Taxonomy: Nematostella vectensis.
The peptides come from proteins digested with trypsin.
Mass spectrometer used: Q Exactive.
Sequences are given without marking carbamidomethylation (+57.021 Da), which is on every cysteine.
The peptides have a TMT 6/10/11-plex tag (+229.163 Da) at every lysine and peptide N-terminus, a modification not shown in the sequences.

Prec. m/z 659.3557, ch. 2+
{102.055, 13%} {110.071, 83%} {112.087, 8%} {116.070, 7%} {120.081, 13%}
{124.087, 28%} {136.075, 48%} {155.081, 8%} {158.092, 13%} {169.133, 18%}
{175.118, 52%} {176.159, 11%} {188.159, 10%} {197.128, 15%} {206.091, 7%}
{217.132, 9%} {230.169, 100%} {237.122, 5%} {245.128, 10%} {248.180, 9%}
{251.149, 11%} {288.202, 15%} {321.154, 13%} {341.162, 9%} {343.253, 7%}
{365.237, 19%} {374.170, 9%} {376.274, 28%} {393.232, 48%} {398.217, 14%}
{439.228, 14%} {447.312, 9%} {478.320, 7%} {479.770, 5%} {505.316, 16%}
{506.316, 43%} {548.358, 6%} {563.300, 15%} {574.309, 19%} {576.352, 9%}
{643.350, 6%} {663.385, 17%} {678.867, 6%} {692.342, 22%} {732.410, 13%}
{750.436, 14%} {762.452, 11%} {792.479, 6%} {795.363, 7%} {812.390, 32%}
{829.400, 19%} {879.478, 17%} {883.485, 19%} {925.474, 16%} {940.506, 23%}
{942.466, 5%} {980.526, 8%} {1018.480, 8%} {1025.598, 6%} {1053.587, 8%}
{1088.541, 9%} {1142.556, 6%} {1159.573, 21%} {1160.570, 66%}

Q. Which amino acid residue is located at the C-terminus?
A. Arginine, symbol R.

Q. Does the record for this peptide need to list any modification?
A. None to report.

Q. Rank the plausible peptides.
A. YLPFETYR (very strong, 99%)

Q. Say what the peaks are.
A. {"Imm-E": 102.06, "Imm-R-NH3": 112.09, "Imm-F": 120.08, "Imm-Y": 136.08, "y1-NH3": 158.09, "y1": 175.12, "cleaved tag": 230.17, "y2-NH3": 321.15, "a1": 365.24, "internal-PFE": 374.17, "b1": 393.23, "y3": 439.23, "a2": 478.32, "b2": 506.32, "b4": 750.44, "y6-NH3": 795.36, "y6": 812.39, "b5": 879.48, "y7": 925.47, "b6": 980.53}

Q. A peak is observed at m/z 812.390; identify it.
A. The ion y6 gives the peak at m/z 812.390; it corresponds to the last 6 residues (PFETYR), charge 1+.